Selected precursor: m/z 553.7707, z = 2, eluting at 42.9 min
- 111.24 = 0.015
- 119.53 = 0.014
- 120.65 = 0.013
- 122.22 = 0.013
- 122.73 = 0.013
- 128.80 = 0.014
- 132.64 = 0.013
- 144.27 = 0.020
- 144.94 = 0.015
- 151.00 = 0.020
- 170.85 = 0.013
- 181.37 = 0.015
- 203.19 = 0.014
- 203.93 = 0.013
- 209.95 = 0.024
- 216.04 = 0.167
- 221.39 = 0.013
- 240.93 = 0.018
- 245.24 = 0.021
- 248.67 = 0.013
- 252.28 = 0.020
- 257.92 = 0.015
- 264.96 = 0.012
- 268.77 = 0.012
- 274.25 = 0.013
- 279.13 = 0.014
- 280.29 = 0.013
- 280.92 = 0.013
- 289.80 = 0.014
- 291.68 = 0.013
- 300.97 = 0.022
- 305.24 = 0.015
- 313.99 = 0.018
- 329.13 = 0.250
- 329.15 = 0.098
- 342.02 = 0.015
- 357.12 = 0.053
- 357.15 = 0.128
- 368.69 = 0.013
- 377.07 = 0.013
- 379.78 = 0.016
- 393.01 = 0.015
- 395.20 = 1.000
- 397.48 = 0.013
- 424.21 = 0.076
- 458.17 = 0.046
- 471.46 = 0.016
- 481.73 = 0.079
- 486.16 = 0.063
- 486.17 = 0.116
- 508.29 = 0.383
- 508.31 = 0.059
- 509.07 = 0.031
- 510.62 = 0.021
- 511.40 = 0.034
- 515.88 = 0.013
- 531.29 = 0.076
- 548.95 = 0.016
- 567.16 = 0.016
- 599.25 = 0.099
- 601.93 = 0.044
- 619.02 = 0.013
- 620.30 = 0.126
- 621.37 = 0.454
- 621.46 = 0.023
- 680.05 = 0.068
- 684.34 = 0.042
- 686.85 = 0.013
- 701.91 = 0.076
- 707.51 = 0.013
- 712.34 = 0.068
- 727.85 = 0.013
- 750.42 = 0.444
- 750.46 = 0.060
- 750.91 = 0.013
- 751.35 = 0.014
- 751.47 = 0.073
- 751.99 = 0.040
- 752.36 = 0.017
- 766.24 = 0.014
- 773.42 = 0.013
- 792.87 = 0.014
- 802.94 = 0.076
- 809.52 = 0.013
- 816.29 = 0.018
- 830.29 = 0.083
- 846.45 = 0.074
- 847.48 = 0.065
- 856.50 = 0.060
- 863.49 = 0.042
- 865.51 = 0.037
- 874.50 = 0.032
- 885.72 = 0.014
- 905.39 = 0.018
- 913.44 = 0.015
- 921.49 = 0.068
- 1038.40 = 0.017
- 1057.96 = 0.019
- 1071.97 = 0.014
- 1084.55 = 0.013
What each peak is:
395.20,y3 +GYR
508.29,y4 +L
621.37,y5 +L
750.42,y6 +E
863.49,y7 +L
357.12,b2 +Y[+79.9663]L
486.16,b3 +E
599.25,b4 +L
712.34,b5 +L
751.35,b6-18
216.04,a1
329.13,a2
458.17,a3
684.34,a5
Top hit: Y[+79.9663]LELLGYR - near certain, 99%
Modifications: phosphorylation on Y1
Formula: C49H76N11O16P
Mass error: +5.4 ppm
Explained intensity: 54%
Backbone bonds with an ion: 5 of 7
Protein match: Protein transport protein Sec31A (SEC31A, O94979)
Protein positions: 489-496
Organism: Homo sapiens

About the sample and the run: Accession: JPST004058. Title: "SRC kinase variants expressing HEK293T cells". organism=Homo sapiens. The sample: strain: HEK293T; material: cell lysate; extract: TiO2 phosphopeptide enrichment. The protease here was trypsin.